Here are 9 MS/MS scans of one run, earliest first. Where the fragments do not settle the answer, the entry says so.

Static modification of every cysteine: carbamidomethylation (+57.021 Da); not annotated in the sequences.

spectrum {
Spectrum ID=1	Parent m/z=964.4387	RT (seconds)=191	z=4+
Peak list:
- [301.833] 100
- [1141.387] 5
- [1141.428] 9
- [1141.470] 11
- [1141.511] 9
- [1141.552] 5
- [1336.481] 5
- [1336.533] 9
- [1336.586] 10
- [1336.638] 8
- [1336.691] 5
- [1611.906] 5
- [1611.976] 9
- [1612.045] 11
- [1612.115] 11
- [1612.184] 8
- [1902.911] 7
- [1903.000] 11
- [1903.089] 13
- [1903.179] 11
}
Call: none found

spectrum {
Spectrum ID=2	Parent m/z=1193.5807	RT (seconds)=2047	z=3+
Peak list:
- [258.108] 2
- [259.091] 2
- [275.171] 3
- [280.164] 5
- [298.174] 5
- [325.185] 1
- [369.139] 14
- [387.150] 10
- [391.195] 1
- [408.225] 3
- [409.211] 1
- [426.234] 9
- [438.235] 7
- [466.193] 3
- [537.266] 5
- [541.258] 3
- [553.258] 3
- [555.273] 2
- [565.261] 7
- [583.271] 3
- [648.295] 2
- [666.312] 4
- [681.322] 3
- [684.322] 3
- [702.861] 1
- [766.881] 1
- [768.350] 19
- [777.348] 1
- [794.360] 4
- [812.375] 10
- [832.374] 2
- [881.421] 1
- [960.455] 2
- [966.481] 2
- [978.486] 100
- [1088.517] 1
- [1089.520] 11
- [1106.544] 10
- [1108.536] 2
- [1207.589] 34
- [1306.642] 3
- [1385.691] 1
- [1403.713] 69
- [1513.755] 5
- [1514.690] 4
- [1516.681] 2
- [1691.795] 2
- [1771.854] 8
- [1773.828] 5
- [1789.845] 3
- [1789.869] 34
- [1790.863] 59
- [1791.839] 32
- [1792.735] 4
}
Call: no reliable match

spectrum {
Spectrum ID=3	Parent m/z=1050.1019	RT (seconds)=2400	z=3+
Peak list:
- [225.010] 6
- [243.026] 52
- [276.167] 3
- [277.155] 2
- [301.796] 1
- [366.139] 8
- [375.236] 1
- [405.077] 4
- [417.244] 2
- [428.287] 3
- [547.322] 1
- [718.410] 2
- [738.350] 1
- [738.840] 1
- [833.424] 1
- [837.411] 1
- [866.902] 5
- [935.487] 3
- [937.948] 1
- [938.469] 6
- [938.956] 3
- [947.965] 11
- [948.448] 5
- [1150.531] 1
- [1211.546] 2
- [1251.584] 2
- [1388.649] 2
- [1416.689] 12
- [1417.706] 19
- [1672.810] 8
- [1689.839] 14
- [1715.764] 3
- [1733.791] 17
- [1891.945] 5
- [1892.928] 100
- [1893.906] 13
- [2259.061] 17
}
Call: none found

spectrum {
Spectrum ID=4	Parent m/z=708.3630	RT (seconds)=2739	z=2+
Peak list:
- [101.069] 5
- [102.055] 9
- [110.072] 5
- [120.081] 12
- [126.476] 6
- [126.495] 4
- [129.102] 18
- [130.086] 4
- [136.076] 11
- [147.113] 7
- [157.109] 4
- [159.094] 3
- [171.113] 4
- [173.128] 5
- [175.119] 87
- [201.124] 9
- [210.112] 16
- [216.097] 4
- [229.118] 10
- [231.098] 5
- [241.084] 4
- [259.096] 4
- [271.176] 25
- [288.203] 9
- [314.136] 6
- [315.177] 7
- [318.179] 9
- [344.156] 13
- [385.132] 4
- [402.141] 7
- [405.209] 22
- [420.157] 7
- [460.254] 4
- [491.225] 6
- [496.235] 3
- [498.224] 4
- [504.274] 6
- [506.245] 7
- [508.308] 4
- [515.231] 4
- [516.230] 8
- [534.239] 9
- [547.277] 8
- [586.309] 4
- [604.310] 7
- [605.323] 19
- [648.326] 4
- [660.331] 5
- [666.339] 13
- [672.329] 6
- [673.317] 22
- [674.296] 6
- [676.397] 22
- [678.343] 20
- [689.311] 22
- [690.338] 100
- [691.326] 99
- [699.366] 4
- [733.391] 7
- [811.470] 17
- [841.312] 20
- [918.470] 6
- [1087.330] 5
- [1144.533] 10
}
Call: unidentified
Some peaks fit a peptide that may have been co-isolated: IGSQFAITEEENAQTVSGNK/3 at m/z 708.35, with y1 147.113, b2 171.113, y3 318.179, y4 405.209, y5 504.274, b6 604.310, y6 605.323, y9 918.470

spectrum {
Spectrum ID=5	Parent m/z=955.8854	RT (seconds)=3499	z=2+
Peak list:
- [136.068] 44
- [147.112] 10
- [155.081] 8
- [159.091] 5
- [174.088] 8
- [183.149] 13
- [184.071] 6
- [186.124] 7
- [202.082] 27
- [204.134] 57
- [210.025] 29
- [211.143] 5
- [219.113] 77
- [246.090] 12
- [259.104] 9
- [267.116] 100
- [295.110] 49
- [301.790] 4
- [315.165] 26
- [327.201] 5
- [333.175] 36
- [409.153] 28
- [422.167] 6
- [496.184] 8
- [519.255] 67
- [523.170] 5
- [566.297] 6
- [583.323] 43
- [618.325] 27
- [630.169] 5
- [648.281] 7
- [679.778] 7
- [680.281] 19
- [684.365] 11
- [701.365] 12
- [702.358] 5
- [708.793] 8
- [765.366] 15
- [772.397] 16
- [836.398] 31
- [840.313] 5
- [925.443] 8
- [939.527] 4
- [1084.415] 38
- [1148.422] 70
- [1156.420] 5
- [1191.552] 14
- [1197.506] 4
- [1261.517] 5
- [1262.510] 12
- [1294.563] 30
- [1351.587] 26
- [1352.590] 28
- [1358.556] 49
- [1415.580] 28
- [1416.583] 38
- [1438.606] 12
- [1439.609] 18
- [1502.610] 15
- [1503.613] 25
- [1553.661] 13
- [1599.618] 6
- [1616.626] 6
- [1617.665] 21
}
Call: not identified

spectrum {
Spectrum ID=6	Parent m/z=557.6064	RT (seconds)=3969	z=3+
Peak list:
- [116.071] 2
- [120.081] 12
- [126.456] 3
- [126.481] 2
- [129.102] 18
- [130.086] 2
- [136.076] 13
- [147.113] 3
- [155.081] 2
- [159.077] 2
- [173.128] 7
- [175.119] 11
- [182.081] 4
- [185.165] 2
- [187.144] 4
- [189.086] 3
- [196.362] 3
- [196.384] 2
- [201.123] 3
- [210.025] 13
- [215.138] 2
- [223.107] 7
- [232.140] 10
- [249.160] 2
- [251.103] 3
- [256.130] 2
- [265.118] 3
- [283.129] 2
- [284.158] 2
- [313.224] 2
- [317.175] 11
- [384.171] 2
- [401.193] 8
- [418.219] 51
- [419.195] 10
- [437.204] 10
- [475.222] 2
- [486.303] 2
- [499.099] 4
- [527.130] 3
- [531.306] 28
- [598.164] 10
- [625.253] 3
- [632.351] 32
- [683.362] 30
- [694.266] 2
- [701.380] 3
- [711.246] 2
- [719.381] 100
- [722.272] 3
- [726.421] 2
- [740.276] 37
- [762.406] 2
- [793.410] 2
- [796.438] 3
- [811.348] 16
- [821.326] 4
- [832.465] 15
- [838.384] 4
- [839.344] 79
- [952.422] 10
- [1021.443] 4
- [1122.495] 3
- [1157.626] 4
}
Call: no reliable match

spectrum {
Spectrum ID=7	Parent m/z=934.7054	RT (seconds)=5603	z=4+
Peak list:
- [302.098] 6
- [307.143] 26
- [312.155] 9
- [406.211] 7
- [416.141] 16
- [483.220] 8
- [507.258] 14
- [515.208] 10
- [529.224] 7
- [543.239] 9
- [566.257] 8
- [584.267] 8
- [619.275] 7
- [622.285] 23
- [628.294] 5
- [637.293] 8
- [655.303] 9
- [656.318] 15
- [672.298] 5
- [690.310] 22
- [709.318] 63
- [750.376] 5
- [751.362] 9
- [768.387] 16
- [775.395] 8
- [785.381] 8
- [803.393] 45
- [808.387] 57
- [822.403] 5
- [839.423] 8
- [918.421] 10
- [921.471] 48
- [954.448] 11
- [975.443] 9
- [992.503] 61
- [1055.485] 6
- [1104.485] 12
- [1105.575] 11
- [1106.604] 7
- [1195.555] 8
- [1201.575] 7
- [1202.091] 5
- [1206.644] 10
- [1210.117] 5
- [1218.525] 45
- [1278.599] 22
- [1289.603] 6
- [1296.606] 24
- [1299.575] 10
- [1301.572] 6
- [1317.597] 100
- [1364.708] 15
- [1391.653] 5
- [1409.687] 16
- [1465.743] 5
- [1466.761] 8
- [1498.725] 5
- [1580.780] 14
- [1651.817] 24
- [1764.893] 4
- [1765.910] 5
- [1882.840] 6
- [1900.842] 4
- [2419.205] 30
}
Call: not identified

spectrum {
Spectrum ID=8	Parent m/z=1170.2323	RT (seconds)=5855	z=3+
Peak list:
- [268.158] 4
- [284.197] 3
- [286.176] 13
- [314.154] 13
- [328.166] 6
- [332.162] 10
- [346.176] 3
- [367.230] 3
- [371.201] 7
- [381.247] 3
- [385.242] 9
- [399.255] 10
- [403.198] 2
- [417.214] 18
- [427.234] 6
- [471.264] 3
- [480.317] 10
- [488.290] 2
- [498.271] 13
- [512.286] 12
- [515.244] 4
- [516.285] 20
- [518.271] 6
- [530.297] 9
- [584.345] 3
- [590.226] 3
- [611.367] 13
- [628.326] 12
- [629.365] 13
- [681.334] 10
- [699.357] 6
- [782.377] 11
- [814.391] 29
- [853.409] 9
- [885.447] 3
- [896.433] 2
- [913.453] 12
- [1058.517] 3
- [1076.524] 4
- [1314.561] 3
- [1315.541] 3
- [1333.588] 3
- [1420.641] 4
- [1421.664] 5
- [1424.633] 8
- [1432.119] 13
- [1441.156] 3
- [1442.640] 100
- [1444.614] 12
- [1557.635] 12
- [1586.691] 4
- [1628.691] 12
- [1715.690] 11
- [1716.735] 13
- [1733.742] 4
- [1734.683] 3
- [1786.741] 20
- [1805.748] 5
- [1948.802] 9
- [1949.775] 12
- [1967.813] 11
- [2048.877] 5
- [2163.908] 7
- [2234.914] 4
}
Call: no reliable match

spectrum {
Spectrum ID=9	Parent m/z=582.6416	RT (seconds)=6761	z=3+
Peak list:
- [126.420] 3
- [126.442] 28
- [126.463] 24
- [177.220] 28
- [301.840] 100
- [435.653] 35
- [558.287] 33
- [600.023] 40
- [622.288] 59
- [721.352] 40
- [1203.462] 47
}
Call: unknown

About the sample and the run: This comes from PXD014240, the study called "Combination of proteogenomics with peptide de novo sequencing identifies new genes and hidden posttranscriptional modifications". The origin of the sample is Sordaria macrospora. Experimental condition: strain: R19027 (wild type); genotype: wild type; genome: PRJNA391581; material: mycelium; time: 7 days; medium: BMM liquid medium; method: trypsin digestion, pH 8. Proteins were cut into peptides with trypsin.